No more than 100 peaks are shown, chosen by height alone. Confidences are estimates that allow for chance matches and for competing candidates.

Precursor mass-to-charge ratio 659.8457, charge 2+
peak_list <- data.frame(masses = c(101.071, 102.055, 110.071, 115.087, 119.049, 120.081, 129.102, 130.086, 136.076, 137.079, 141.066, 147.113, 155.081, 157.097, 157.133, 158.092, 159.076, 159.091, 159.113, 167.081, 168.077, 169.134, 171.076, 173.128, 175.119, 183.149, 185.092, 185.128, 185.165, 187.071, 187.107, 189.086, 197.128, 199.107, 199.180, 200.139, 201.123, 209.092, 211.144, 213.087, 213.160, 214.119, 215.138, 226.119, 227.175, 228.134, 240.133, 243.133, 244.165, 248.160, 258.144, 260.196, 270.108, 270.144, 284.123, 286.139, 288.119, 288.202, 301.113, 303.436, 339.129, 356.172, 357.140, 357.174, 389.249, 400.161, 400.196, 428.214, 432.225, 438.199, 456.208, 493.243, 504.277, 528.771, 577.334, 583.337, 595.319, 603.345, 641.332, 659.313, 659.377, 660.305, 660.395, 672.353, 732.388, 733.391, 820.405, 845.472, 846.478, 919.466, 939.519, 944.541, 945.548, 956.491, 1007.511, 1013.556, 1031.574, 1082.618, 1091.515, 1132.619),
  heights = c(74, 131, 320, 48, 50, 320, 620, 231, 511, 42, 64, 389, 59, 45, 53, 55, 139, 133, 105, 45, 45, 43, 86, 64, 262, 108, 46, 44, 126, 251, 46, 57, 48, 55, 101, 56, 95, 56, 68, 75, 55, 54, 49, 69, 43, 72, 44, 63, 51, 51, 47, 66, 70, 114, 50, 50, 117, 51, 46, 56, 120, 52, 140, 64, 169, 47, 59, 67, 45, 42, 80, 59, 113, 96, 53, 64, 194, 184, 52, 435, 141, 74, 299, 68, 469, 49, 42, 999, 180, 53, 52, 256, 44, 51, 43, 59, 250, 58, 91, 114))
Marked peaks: 175.119 -> y1 +R; 288.202 -> y2 +L; 389.249 -> y3 +T; 504.277 -> y4 +D; 603.345 -> y5 +V; 732.388 -> y6 +E; 845.472 -> y7 +L; 944.541 -> y8 +V; 1031.574 -> y9 +S; 1132.619 -> y10 +T; 187.071 -> b2 +GE; 288.119 -> b3 +T; 158.092 -> y1-NH3; 1013.556 -> y9-H2O; 270.108 -> b3-H2O; 357.140 -> b4-H2O; 456.208 -> b5-H2O; 159.076 -> a2; 102.055 -> Imm-E; 733.391 -> y6 M+1; 846.478 -> y7 M+1; 945.548 -> y8 M+1
Assignment: GETSVLEVDTLR (0.99)
Modified residues: none; Formula: C55H95N15O22; Explained intensity: 35%

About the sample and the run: Proteolysis was carried out with trypsin. Which instrument? Q Exactive HF-X.